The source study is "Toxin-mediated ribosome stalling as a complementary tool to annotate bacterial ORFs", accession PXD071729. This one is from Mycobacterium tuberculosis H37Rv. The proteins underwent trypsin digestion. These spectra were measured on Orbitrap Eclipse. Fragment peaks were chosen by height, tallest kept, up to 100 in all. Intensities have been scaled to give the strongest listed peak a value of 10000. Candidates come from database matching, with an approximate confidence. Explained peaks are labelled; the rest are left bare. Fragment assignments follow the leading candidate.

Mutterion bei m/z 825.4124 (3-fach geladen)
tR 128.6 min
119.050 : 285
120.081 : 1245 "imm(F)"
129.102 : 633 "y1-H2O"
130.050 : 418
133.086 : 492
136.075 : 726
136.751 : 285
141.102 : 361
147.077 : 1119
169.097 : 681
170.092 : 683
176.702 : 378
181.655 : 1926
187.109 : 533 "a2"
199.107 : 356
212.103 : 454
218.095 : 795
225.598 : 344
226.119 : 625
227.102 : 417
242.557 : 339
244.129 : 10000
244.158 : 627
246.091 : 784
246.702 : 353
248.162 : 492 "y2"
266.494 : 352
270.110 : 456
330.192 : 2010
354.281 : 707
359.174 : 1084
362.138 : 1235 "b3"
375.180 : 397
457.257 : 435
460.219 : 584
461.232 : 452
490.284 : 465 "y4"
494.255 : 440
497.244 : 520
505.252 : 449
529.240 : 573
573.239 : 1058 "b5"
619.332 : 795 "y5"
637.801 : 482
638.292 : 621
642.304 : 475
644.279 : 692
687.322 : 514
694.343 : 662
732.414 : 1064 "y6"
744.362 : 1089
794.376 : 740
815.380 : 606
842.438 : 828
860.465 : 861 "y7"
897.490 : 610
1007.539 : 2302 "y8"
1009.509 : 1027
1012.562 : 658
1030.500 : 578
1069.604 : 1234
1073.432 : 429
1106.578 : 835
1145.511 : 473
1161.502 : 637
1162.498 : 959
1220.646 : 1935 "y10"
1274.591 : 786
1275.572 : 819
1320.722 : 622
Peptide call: DVM[Oxidation]PNPVANNSVNVFQIEEITK, probability 0.90
Modified residues: oxidation on M3
Molecular formula: C107H172N28O37S
Monoisotopic mass: 2473.2159 Da
Precursor error: -0.2 ppm
Intensity explained: 21%
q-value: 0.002
Protein match: Cytochrome c oxidase subunit 2 (ctaC, P9WP69)
Residues: 266-287
Order not fixed by the main ion series: D1-M3, P4-N5, P6-V12, N13-V14, E19-I20, T21-K22